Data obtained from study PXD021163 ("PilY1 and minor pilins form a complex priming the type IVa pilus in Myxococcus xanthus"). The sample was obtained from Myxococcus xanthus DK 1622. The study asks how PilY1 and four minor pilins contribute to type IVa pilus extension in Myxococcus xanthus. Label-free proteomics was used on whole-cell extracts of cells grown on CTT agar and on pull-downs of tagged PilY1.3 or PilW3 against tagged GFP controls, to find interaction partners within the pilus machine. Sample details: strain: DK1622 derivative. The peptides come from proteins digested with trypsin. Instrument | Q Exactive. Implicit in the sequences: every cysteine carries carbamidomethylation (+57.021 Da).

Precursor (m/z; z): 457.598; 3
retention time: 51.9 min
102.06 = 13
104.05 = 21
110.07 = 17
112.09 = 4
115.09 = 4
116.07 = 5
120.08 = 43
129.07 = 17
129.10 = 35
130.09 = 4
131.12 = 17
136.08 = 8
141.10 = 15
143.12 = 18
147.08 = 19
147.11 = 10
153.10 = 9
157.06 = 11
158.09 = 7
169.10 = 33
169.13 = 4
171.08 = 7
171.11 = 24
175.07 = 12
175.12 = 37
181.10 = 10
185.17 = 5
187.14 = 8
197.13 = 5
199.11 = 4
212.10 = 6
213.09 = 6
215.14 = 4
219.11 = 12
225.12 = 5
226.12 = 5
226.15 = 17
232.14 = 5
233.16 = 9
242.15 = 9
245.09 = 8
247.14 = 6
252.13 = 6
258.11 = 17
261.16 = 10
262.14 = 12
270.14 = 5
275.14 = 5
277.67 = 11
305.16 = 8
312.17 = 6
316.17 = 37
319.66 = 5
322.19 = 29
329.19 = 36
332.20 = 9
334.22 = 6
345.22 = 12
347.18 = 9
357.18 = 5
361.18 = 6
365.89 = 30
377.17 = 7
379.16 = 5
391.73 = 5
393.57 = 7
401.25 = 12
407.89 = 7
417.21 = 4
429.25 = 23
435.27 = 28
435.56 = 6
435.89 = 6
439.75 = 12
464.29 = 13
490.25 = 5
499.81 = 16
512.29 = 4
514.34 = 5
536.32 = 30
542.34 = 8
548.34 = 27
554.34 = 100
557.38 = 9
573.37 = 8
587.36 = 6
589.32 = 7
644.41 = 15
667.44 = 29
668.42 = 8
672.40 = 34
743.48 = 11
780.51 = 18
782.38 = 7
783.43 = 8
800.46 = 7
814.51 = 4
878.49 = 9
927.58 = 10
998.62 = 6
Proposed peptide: SSTPAFILPKPGR
P(correct): 0.99
Mods: none
Calculated mass: 1369.7718 Da
Matched intensity: 40%
Cleavages seen: 10 of 12
Taxon: Myxococcus xanthus
Order not fixed by the main ion series: P9-K10
Fragment annotation:
mz,ion
175.12,y1
232.14,y2
329.19,y3
554.34,y5
277.67,y5++
334.22,y6++
780.51,y7
927.58,y8
464.29,y8++
998.62,y9
499.81,y9++
548.34,y10++
365.89,y10+++
175.07,b2
158.09,y1-NH3
312.17,y3-NH3
157.06,b2-H2O
258.11,b3-H2O
147.08,a2
252.13,TPA-H2O internal
270.14,TPA internal
316.17,PAF internal
332.20,AFI internal
417.21,TPAF internal
429.25,PAFI internal
542.34,PAFIL internal
112.09,imm. R-NH3
120.08,imm. F
Probably mixed in: LQDVLGLR, 2+, precursor 457.28. Ions: b2 242.15, y3 345.22, b3 357.18, y5 557.38, y6 672.40, y7 800.46